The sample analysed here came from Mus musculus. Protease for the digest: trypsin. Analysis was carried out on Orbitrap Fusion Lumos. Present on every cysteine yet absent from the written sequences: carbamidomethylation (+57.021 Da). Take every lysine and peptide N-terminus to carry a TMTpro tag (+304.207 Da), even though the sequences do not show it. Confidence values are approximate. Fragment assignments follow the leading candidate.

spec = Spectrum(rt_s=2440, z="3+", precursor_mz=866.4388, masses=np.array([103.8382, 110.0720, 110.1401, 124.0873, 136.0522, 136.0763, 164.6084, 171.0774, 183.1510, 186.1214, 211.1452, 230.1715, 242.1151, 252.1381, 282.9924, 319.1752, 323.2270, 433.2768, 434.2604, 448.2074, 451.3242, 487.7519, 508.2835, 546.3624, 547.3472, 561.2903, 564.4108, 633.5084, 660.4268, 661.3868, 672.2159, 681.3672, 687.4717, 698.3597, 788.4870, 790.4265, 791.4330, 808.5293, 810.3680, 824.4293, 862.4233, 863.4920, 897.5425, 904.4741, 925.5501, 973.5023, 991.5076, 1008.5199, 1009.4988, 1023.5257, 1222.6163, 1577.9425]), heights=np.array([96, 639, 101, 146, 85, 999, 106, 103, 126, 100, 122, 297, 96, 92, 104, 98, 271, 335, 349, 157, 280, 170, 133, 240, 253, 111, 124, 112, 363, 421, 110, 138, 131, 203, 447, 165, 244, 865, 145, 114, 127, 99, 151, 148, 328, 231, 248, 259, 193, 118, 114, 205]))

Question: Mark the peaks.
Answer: 319.1752 [y3], 448.2074 [y4], 561.2903 [y5], 698.3597 [y6], 433.2768 [b1], 546.3624 [b2], 661.3868 [b3], 790.4265 [b4], 904.4741 [b5], 991.5076 [b6], 973.5023 [b6-18], 110.0720 [Imm-H], 136.0763 [Imm-Y]

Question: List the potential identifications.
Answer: QLDENSVANTNVFYHIEGSR [99%]

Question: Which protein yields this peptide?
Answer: Phosphatidylinositol 3,4,5-trisphosphate-dependent Rac exchanger 1 protein (Prex1, Q69ZK0), residues 1406 to 1425.

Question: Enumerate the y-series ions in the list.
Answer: y3, y4, y5 and y6.

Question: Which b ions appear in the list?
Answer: b1, b2, b3, b4, b5 and b6.

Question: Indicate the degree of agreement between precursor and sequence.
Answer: Calculated m/z 866.4354 implies an error of +4.0 ppm.